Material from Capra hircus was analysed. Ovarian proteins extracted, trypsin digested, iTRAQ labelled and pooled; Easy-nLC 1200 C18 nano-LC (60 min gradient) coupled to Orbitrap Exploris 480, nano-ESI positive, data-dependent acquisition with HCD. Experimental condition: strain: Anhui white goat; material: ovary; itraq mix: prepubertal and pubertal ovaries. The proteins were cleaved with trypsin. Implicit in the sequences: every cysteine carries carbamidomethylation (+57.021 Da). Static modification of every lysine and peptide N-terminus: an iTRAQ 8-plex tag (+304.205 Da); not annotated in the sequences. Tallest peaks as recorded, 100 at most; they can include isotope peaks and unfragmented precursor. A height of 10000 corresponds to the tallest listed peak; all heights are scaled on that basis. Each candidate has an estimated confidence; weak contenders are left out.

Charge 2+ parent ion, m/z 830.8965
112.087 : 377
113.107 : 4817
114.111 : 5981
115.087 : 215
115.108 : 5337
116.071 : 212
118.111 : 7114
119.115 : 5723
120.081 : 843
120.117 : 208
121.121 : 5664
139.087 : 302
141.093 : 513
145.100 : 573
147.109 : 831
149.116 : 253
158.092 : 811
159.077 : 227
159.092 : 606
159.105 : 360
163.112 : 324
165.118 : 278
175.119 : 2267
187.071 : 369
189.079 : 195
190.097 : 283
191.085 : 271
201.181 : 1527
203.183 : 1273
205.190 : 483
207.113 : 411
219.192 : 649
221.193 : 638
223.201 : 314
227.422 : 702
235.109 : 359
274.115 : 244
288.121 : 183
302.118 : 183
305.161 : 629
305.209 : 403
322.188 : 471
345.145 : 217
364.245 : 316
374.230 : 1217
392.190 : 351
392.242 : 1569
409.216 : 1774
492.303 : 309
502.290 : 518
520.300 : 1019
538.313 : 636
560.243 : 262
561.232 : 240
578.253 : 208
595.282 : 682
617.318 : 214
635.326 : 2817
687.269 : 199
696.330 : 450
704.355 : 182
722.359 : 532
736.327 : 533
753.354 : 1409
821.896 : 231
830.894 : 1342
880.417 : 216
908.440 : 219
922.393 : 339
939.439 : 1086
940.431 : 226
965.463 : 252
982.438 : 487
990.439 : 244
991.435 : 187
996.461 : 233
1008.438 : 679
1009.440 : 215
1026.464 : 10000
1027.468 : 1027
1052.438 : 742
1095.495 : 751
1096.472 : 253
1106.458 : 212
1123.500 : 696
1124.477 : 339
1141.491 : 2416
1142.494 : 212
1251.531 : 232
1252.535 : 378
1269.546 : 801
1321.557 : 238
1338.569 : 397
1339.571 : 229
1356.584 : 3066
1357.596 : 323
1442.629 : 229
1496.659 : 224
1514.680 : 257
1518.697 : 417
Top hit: SQN(+0.98)SWGTGESFR (prob. 99%)
Precursor error: -0.7 ppm
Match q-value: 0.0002
Measured neutral mass: 1659.778 Da
Order taken from the database: G8-E9
Matched peaks: 112.087 -> imm R-17, 113.107 -> reporter, 114.111 -> reporter, 115.108 -> reporter, 118.111 -> reporter, 119.115 -> reporter, 120.117 -> reporter, 121.121 -> reporter, 158.092 -> y1-17, 159.077 -> internal GT, 159.092 -> imm W, 175.119 -> y1, 187.071 -> internal GE, 207.113 -> internal SF-28, 235.109 -> internal SF, 288.121 -> internal TGE, 305.161 -> y2-17, 322.188 -> y2, 364.245 -> a1, 392.190 -> y3-17, 392.242 -> b1, 409.216 -> y3, 492.303 -> a2, 502.290 -> b2-18, 520.300 -> b2, 578.253 -> y5-17, 595.282 -> y5, 617.318 -> b3-18, 635.326 -> b3, 696.330 -> y6, 704.355 -> b4-18, 722.359 -> b4, 736.327 -> y7-17, 753.354 -> y7, 821.896 -> precursor-18^2, 830.894 -> precursor^2, 908.440 -> b5, 922.393 -> y8-17, 939.439 -> y8, 965.463 -> b6, 1008.438 -> y9-18, 1009.440 -> y9-18 M+1, 1026.464 -> y9, 1027.468 -> y9 M+1, 1124.477 -> y10-17, 1141.491 -> y10, 1142.494 -> y10 M+1, 1251.531 -> y11-18, 1252.535 -> y11-17, 1269.546 -> y11